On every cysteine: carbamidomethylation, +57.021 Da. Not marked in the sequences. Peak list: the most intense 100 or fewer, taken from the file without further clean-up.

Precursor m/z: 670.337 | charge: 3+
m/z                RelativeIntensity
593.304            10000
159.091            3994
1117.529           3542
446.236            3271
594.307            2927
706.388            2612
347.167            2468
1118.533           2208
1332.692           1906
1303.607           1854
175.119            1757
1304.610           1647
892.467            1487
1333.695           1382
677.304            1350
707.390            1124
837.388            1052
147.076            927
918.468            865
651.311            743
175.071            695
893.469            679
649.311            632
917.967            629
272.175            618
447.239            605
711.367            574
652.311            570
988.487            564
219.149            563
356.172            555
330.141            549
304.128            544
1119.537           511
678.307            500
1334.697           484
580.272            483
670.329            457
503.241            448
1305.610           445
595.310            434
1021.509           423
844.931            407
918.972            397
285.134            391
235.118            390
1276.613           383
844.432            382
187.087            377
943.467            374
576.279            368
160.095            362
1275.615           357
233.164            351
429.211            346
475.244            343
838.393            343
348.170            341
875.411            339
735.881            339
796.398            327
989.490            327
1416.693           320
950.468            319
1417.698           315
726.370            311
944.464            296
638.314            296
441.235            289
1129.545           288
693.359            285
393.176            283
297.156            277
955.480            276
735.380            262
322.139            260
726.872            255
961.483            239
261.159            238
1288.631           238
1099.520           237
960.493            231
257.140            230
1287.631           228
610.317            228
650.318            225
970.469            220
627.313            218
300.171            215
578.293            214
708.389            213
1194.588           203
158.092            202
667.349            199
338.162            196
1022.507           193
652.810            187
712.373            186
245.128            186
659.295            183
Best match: SSFAFHPTLEWIFVGDR [99%]
Mods: none | Elemental formula: C96H133N23O25 | Explained intensity: 87% | Cleavages seen: 14 of 16 | Neutral mass: 2007.989 Da | Specificity: one end was not made by the enzyme | Order not shown by the fragments: P7-T8, G15-D16
Peak annotations:
593.304: y5
159.091: W immonium
1117.529: b10
446.236: y4
594.307: y5 13C
706.388: y6
347.167: y3
1118.533: b10 13C
1332.692: y11
1303.607: b11
175.119: y1
1304.610: b11 13C
892.467: y7
1333.695: y11 13C
677.304: b6
707.390: y6 13C
147.076: a2
918.468: y15^2 13C
175.071: b2
893.469: y7 13C
649.311: a6
917.967: y15^2
272.175: WI-CO internal
447.239: WIF internal
988.487: b9
356.172: AFH internal
330.141: y3-NH3
304.128: b3-H2O
1119.537: b10 13C2
678.307: b6 13C
1334.697: y11 13C2
503.241: FAFH internal
1305.610: b11 13C2
595.310: y5 13C2
1021.509: y8
844.931: y14^2 13C
918.972: y15^2 13C2
285.134: FH internal
235.118: HP internal
1276.613: a11 13C
844.432: y14^2
576.279: y5-NH3
160.095: W immonium 13C
1275.615: a11
233.164: IF-CO internal
429.211: y4-NH3
348.170: y3 13C
875.411: b8
735.881: y12^2 13C
989.490: b9 13C
1416.693: b12
1417.698: b12 13C
726.370: y12-H2O^2
441.235: PTLE internal
393.176: b4
297.156: y5^2
735.380: y12^2
322.139: b3
726.872: y12-H2O^2 13C
961.483: y16^2
261.159: IF internal
1099.520: b10-H2O
960.493: a9
257.140: FH-CO internal
650.318: a6 13C
970.469: b9-H2O
627.313: PTLEW internal
300.171: WI internal
708.389: y6 13C2
158.092: y1-NH3
1022.507: y8 13C
659.295: b6-H2O

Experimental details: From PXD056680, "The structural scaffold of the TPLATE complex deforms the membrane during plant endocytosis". The sample was obtained from Arabidopsis thaliana. Proteins were proteolysed with trypsin.